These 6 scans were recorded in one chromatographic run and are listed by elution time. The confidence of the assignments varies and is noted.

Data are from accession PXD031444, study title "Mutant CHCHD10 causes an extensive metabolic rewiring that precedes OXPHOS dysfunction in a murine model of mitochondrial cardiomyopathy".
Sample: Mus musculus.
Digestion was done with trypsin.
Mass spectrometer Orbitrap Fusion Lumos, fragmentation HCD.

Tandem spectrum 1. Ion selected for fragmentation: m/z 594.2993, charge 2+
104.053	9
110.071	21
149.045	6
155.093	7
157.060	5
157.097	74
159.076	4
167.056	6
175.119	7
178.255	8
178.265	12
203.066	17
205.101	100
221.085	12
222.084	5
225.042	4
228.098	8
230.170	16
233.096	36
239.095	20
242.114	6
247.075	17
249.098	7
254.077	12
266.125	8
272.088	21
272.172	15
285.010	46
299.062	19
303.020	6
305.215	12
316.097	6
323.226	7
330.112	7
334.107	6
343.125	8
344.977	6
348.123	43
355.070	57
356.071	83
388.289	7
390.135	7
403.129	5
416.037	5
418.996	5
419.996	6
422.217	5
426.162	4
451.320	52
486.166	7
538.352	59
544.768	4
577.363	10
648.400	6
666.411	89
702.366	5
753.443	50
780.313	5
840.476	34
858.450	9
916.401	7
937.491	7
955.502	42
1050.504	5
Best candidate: TMDSSAGSK(tmtpro) [0.99]
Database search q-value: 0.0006; Precursor neutral mass: 1186.584 Da
Peak annotations:
y1	451.320
y2	538.352
y4	666.411
y5	753.443
y6	840.476
y7	955.502
b2	233.096
b3	348.123
y3-H2O	577.363
y4-H2O	648.400
y7-H2O	937.491
b3-H2O	330.112
a2	205.101
int SA	159.076
int DS	203.066
int MD	247.075
int MDS-H2O	316.097
int MDS	334.107
immonium M	104.053
whole tag	305.215

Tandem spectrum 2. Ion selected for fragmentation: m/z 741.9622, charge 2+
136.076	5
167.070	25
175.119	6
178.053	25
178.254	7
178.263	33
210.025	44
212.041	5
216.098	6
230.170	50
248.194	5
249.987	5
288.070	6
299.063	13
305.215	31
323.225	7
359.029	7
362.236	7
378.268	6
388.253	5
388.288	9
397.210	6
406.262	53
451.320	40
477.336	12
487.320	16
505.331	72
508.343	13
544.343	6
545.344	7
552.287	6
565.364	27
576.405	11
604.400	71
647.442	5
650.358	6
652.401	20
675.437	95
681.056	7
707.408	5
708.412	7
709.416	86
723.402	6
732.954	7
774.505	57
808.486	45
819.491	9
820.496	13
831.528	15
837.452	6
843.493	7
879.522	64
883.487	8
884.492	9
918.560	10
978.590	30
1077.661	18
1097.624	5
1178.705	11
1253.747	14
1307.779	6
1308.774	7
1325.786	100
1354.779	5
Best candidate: (tmtpro)-TVVAVGSGGK(tmtpro) [0.99]
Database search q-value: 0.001; Precursor neutral mass: 1481.910 Da
Peak annotations:
y1	451.320
y2	508.343
y3	565.364
y4	652.401
y5	709.416
y6	808.486
y7	879.522
y8	978.590
y9	1077.661
b1	406.262
b2	505.331
b3	604.400
b4	675.437
b5	774.505
b6	831.528
b7	918.560
b2-H2O	487.320
a1	378.268
a2	477.336
a3	576.405
a4	647.442
precursor-H2O^2	732.954
whole tag	305.215

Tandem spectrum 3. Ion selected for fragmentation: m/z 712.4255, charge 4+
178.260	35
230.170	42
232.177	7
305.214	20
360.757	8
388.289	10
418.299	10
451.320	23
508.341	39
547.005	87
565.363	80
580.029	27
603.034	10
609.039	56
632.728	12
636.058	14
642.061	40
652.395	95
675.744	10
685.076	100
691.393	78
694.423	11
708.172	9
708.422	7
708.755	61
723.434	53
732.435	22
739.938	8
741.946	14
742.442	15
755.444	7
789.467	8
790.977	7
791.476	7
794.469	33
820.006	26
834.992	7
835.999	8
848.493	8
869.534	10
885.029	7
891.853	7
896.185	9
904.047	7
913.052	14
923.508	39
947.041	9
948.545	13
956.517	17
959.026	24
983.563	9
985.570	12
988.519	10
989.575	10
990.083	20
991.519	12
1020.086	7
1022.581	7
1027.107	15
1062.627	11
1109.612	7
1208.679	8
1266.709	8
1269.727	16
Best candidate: (tmtpro)-K(tmtpro)SDGK(tmtpro)ID(-h2o)VSVEAASGGK(tmtpro) [0.35]; else (tmtpro)-K(tmtpro)SD(-h2o)GK(tmtpro)IDVSVEAASGGK(tmtpro) [0.35]; else (tmtpro)-K(tmtpro)S(-h2o)DGK(tmtpro)IDVSVEAASGGK(tmtpro) [0.20]
Precursor neutral mass: 2845.673 Da
Peak annotations (best match):
y1	451.320
y2	508.341
y3	565.363
y4	652.395
y5	723.434
y6	794.469
y7	923.508
y8	1022.581
y9	1109.612
y10	1208.679
b7^2	820.006
b7^3	547.005
b8^2	869.534
b8^3	580.029
b9^2	913.052
b9^3	609.039
b10^3	642.061
b11^2	1027.107
b11^3	685.076
b12^2	1062.627
b12^3	708.755
b13^3	732.435
b9-H2O^2	904.047
precursor-NH3^4	708.172
whole tag	305.214
precursor-NH3^4 13C	708.422

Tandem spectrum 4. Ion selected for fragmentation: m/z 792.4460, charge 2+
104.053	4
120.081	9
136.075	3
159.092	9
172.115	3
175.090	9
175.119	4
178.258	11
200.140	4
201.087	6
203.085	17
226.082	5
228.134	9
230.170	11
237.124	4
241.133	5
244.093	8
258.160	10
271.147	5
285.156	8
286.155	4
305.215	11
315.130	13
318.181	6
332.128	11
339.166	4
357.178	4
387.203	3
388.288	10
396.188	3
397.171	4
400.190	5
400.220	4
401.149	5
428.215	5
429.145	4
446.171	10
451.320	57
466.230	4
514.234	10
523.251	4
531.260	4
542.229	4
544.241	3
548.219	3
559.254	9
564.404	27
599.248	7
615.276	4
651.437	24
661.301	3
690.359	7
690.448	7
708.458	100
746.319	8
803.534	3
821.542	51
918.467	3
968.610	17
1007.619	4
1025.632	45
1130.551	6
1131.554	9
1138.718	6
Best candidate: MAENLGFLGSLK(tmtpro) [0.99]
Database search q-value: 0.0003; Precursor neutral mass: 1582.877 Da
Peak annotations:
y1	451.320
y2	564.404
y3	651.437
y4	708.458
y5	821.542
y6	968.610
y7	1025.632
y8	1138.718
b2	203.085
b3	332.128
b4	446.171
b5	559.254
y4-H2O	690.448
y5-H2O	803.534
y7-H2O	1007.619
b4-NH3	429.145
b5-NH3	542.229
b6-NH3	599.248
b7-NH3	746.319
a2	175.090
a5	531.260
int NL-CO	200.140
int AE	201.087
int EN-H2O	226.082
int NL	228.134
int EN	244.093
int NLG	285.156
int AEN	315.130
int LGF	318.181
int ENL-H2O	339.166
int ENL	357.178
int AENL	428.215
immonium M	104.053
immonium F	120.081
whole tag	305.215

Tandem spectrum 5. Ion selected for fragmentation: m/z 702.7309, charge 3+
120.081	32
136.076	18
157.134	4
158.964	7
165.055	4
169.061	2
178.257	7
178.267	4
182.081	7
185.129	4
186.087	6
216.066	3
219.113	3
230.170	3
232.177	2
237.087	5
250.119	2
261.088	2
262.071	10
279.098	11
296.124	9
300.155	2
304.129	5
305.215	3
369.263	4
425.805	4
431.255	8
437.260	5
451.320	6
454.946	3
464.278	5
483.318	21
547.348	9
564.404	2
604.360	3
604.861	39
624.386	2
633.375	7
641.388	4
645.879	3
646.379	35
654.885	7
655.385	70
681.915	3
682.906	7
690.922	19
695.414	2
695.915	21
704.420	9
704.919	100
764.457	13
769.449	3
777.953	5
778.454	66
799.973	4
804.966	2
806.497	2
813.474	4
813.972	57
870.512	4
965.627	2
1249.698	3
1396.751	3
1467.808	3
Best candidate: (tmtpro)-K(tmtpro)LDQDTVFALANY [0.99]
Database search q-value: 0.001; Precursor neutral mass: 2105.171 Da
Peak annotations:
y1	182.081
y2	296.124
b1^2	369.263
b2^2	425.805
b3	965.627
b3^2	483.318
b4^2	547.348
b5^2	604.861
b6^2	655.385
b7^2	704.919
b8^2	778.454
b9^2	813.972
b10^2	870.512
y2-NH3	279.098
b6-H2O^2	646.379
b7-H2O^2	695.915
b8-H2O^2	769.449
b9-H2O^2	804.966
int AL-CO	157.134
int AL	185.129
int AN	186.087
int FA	219.113
immonium F	120.081
immonium Y	136.076
whole tag	305.215

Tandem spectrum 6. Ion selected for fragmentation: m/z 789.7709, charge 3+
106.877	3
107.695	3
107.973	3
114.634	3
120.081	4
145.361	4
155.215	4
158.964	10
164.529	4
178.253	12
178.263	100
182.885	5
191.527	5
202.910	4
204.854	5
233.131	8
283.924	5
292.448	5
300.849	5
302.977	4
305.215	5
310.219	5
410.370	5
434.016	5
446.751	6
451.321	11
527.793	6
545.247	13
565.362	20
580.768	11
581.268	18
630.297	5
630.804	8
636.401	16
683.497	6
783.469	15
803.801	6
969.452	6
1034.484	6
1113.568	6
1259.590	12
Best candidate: M(ox)LAEDELRDAVLLVFANK(tmtpro) [0.90]
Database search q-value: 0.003; Precursor neutral mass: 2366.291 Da
Peak annotations:
y1	451.321
y2	565.362
y3	636.401
y4	783.469
b9^2	545.247
b10^2	580.768
b11	1259.590
b11^2	630.297
a2	233.131
immonium F	120.081
whole tag	305.215
b11^2 13C	630.804